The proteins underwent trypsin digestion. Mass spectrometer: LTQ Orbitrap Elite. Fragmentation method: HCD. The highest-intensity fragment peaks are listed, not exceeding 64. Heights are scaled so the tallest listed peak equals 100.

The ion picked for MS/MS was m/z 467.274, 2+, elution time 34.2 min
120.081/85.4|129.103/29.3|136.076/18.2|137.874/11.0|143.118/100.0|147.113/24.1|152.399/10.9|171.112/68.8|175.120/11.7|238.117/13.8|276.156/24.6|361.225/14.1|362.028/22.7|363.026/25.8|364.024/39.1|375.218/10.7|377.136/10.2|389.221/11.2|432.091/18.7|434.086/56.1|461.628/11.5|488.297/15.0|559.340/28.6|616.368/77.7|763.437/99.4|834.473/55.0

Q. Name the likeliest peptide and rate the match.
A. VAFGALVEK
Probability: 99%
Lower-ranked matches: none

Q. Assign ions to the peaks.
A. imm F (120.08), y1-H2O (129.10), a2 (143.12), y1 (147.11), b2 (171.11), y2 (276.16), internal FGAL (389.22), y5 (559.34), y6 (616.37), y7 (763.44), y8 (834.47)

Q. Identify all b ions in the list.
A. b2.